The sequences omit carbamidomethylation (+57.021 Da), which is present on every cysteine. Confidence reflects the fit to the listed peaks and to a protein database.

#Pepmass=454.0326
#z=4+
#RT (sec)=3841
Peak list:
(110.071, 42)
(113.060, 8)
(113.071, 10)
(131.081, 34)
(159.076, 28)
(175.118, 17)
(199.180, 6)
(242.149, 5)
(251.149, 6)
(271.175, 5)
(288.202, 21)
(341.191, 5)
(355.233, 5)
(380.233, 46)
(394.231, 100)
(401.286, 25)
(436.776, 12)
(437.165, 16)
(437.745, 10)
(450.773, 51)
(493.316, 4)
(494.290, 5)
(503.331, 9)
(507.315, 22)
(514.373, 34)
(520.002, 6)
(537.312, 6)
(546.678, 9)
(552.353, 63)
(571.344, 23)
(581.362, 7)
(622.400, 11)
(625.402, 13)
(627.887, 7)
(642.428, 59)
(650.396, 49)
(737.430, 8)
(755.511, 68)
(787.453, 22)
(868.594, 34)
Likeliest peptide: ASPSRPVLHLLQLLLR
P(correct): 99%
Could also be: nothing close
Chemical formula: C83H145N25O20
Calculated monoisotopic mass: 1812.1098 Da
Cleavages seen: 11 of 15
Source protein: von Willebrand factor C and EGF domain-containing protein (VWCE, Q96DN2)
Protein positions: 789-804
Precursor neutral mass: 1812.101 Da
Residues the ladder does not order: S4-L8
Peak annotations:
755.511	y6
552.353	y14^3+
642.428	y5
650.396	int PSRPVL
110.071	immonium H
131.081	a2
868.594	y7
514.373	y4
159.076	b2
401.286	y3
288.202	y2
175.118	y1
625.402	y5-17
503.331	y8^2+
581.362	y15^3+
537.312	int PSRPV
251.149	int LH
520.002	y13^3+
242.149	int LQ
271.175	y2-17
341.191	int PSR
355.233	int LLQ

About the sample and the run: Species sampled: Homo sapiens. The experiment used HCD for fragmentation.